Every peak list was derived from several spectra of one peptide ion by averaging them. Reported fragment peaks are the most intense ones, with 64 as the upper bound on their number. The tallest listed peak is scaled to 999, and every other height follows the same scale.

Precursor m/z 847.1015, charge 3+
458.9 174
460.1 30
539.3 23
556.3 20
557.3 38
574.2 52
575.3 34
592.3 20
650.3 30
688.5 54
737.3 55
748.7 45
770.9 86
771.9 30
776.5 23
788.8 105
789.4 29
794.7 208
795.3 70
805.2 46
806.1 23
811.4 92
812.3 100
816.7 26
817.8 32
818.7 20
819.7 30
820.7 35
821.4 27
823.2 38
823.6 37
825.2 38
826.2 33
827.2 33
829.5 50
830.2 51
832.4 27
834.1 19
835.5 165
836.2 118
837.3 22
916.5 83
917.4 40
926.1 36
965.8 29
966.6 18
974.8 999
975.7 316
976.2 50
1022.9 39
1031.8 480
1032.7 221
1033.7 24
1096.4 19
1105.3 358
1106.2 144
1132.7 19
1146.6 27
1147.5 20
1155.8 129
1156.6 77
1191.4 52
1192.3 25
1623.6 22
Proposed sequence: ASATFNPELITHILDGSPENTRR
Estimated confidence: high, 90%
Not ruled out: none in contention
From protein: Peroxisomal acyl-coenzyme A oxidase 1 (Acox1, P07872) | Location: 10-32 | Residues whose order the peaks leave open: A1-S2, T4-F5, E8-L9, I10-D15, G16-R23
Peak annotations:
- y8, 916.5
- y8²⁺, 458.9
- y14²⁺, 805.2
- y16²⁺, 926.1
- y17²⁺, 974.8
- y18²⁺, 1031.8
- y20²⁺, 1155.8
- y20³⁺, 770.9
- y21²⁺, 1191.4
- y21³⁺, 794.7
- b6, 592.3
- b15²⁺, 812.3
- b6-H2O, 574.2
- y21-H2O³⁺ or y21-NH3³⁺, 788.8
- y19²⁺ or b21²⁺, 1105.3
- y8 isotope, 917.4

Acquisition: Source species: Rattus norvegicus. Precursor fragmentation: CID. Fragment m/z values are accurate only to about 0.5.